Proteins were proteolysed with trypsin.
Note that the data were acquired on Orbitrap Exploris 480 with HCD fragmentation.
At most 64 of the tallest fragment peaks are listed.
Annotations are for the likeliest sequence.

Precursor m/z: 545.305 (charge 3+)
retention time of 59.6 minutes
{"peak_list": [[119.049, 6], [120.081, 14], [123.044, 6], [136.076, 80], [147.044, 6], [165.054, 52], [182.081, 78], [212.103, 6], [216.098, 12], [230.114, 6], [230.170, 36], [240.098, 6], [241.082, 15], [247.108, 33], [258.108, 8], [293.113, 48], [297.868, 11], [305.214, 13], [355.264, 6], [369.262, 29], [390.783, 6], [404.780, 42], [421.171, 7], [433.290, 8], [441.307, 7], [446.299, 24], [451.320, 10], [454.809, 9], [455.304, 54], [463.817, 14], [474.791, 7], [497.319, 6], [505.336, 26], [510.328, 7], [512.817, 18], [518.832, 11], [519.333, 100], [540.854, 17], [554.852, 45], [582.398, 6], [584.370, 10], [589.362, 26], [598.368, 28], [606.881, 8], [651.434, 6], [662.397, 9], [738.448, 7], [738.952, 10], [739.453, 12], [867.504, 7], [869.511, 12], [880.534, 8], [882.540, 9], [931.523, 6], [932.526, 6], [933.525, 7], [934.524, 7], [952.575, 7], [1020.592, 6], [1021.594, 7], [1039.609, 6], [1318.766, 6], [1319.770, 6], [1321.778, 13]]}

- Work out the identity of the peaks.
  136.076 Imm-Y; 182.081 y1+; 212.103 internal-TQ-H2O; 216.098 internal-SQ; 230.114 internal-TQ; 240.098 internal-QE-H2O; 258.108 internal-QE; 293.113 y2-H2O+; 305.214 intact tag; 369.262 b1++; 404.780 b2++; 421.171 y3-H2O+; 446.299 b3-H2O++; 455.304 b3++; 510.328 b4-H2O++; 519.333 b4++; 554.852 b5++; 589.362 b6-H2O++; 598.368 b6++; 662.397 b7++

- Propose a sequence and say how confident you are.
  (tmtpro)-K(tmtpro)ATQASQEY
Reliability: very high
Not ruled out: -